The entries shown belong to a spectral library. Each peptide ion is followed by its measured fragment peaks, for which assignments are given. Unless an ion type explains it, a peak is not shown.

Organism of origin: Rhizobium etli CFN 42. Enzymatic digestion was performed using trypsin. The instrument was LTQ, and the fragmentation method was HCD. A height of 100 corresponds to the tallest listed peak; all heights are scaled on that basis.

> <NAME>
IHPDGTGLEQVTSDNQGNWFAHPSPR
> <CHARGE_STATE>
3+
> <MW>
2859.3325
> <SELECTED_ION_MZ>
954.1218
Peak m/z	RelativeIntensity	annotation
110.072	24	imm. H
159.092	4	imm. W
175.120	7	y1
213.088	2	internal PD
223.156	25	a2
251.151	100	b2
255.146	2	y2-NH3
270.109	1	internal PDG
272.173	9	y2
297.163	3	y5^2+
359.206	5	y3
371.159	3	internal PDGT
428.214	1	internal GLEQ
438.247	2	y4-H2O
456.258	77	y4
541.264	5	internal PDGTGL
584.788	3	y10^2+
593.317	24	y5
640.303	1	y11-NH3^2+
664.355	17	y6
678.325	2	b7
791.407	4	b8
798.362	8	y14-NH3^2+
806.868	2	y14^2+
811.424	16	y7
848.879	1	y15-NH3^2+
857.392	6	y15^2+
870.739	5	y24^3+
916.427	1	y25^3+
916.759	4	y25^3+ isotope
920.452	5	b9
962.451	1	y17-NH3^2+
970.960	2	y17^2+
980.479	1	y8-NH3
997.508	9	y8
1025.474	1	b19^2+
1035.482	5	y18^2+
1048.505	7	b10
1111.544	6	y9
1120.536	3	y20^2+
1147.576	4	b11
1151.541	2	y10-NH3
1168.568	18	y10
1191.057	4	y22-NH3^2+
1199.565	15	y22^2+
1248.584	3	y23-NH3^2+
1257.082	3	y23^2+
1296.617	10	y11
1297.096	19	y24-NH3^2+
1305.607	55	y24^2+
1410.673	13	y12
1525.683	3	y13
1564.746	2	b15
1612.726	7	y14
1613.725	8	y14 isotope
1713.775	12	y15
1812.824	3	y16
$$$$
How sure: 99%